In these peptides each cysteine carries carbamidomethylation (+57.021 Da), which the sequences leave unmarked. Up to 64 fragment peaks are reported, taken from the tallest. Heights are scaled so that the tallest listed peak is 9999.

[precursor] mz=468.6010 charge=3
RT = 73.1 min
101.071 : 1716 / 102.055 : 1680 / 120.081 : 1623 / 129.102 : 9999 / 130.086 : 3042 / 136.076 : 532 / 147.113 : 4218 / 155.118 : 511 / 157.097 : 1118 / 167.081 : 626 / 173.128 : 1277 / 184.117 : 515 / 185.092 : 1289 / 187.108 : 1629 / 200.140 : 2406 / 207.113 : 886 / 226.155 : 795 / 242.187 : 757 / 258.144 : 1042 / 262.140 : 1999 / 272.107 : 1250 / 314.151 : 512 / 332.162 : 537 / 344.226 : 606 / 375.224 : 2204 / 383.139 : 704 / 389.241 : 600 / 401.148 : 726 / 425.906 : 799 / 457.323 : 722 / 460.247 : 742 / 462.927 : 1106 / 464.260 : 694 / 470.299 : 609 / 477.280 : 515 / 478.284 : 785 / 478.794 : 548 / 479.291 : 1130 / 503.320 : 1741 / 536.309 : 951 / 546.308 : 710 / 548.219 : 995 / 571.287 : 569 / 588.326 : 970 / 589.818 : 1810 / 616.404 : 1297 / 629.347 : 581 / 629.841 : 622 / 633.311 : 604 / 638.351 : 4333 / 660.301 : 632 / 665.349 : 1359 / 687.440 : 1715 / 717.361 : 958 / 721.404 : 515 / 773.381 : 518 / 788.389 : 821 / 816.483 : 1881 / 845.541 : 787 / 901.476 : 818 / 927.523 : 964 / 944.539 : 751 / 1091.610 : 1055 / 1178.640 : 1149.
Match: KPSFQEALKIDK (99%)
Modifications: none
Calculated mass: 1402.7820 Da
Precursor mass error: -0.6 ppm
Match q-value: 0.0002
From protein: Small ribosomal subunit protein uS4m (NAM9, P27929)
Location: 165-176
Annotated peaks: y1 = 147.113, y2 = 262.140, y3 = 375.224, y4 = 503.320, y5 = 616.404, y6 = 687.440, y6²⁺ = 344.226, y7 = 816.483, y8 = 944.539, y9 = 1091.610, y9²⁺ = 546.308, y10 = 1178.640, y10²⁺ = 589.818, y11²⁺ = 638.351, y11³⁺ = 425.906, b2 = 226.155, b3²⁺ = 157.097, b6 = 717.361, b7 = 788.389, b8 = 901.476, b11²⁺ = 629.347, y1-H2O = 129.102, y1-NH3 = 130.086, y8-NH3 = 927.523, y8-NH3²⁺ = 464.260, y11-NH3²⁺ = 629.841, b5-NH3 = 571.287, prec-NH3³⁺ = 462.927, internal PS-H2O = 167.081, internal PS = 185.092, internal LK = 242.187, internal PSF-H2O = 314.151, internal PSF = 332.162, internal LKID = 470.299, internal PSFQEA = 660.301, imm. Q = 101.071, imm. E = 102.055, imm. F = 120.081

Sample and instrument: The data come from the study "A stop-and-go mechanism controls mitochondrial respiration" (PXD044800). The sample was prepared from Saccharomyces cerevisiae. Experimental condition: material: mitochondria. The proteins underwent trypsin digestion. Instrument = Orbitrap Exploris 480.